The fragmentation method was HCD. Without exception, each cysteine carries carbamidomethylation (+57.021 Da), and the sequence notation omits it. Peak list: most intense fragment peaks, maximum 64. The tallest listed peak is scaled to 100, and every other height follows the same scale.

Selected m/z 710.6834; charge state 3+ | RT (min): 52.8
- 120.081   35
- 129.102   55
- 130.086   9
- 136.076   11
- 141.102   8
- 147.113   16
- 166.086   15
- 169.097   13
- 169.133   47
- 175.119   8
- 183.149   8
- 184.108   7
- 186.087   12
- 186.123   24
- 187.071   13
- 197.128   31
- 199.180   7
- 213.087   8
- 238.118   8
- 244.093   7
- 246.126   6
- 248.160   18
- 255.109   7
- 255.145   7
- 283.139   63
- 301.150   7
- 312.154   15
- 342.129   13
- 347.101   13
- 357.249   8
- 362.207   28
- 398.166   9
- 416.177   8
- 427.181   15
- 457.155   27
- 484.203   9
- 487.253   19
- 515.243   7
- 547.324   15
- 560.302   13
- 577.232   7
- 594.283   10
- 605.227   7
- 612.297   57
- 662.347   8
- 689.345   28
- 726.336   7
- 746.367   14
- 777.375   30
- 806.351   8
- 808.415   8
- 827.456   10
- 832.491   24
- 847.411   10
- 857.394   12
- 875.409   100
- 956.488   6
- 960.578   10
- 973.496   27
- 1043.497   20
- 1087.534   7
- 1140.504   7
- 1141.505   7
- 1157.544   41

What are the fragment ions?
166.086 y1 +F, 362.207 y3 +PV, 547.324 y5 +GK, 662.347 y6 +D, 777.375 y7 +D, 973.496 y9 +PV, 487.253 y9^2, 1087.534 y10 +N, 186.123 b2 +KG, 560.302 b6, 689.345 b7 +E, 746.367 b8 +G, 875.409 b9 +E, 1043.497 b11 +PA, 1157.544 b12 +N, 169.097 b2-17, 255.145 b3-18, 857.394 b9-18, 726.336 b15-17^2, 847.411 a9, 169.133 internal PV-28, 186.087 internal AN, 187.071 internal EG, 197.128 internal PV, 283.139 internal PAN, 301.150 internal DGK, 312.154 internal PVD, 416.177 internal DDGK, 427.181 internal PVDD, 484.203 internal PVDDG, 594.283 internal PANPVD, 612.297 internal PVDDGK, 120.081 imm(F)

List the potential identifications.
- KGSSSLEGEPANPVDDGKPVF 0.99

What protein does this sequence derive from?
Bromodomain-containing protein 8 (BRD8, Q9H0E9), residues 1215 to 1235.